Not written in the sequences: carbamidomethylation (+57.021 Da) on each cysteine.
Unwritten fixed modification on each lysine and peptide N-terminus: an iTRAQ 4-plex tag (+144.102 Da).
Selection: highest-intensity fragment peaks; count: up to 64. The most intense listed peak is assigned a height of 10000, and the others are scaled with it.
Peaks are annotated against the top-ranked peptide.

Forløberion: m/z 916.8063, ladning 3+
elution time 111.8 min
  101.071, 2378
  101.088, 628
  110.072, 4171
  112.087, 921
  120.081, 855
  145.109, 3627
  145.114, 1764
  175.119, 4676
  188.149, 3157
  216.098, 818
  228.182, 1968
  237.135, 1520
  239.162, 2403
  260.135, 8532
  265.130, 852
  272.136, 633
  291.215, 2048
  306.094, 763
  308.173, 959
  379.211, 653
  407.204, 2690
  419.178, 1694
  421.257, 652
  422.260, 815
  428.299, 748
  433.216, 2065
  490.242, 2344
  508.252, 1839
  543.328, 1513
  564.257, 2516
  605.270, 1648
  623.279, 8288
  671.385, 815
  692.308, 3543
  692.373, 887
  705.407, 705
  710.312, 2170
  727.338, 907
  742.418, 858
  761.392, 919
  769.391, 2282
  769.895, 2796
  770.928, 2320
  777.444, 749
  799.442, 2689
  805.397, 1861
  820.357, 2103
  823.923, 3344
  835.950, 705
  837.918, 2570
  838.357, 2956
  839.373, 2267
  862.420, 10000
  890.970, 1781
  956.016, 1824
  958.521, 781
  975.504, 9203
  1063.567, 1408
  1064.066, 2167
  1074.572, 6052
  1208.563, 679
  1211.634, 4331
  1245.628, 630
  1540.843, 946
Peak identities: 175.119 y1+ | 433.216 y4+ | 564.257 y5+ | 692.308 y6+ | 805.397 y7+ | 862.420 y8+ | 975.504 y9+ | 1074.572 y10+ | 1211.634 y11+ | 742.418 y12++ | 1540.843 y13+ | 770.928 y13++ | 956.016 y16++ | 1063.567 y18++ | 260.135 b1+ | 407.204 b2+ | 508.252 b3+ | 623.279 b4+ | 710.312 b5+ | 1208.563 b9+ | 769.391 b11++ | 837.918 b12++ | 272.136 y2-NH3+ | 890.970 y15-NH3++ | 490.242 b3-H2O+ | 605.270 b4-H2O+ | 820.357 b6-H2O+ | 379.211 a2+ | 216.098 int(SQ) | 237.135 int(HV) | 101.071 imm. Q | 110.072 imm. H | 112.087 imm. R-NH3 | 120.081 imm. F | 145.109 cleaved tag | 769.895 b11++ isotope | 1064.066 y18++ isotope
Ranked matches:
- DFTDSQLQEGKHVIGLQMGSNR (0.99)
Molecular formula: C111[13C]6H190N34[15N]2O38S
Mass error: +2.4 ppm
Intensity explained: 74%
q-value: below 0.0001

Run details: Sampled organism(s): Mus musculus. The protease here was trypsin. The mass spectrometer was Q Exactive.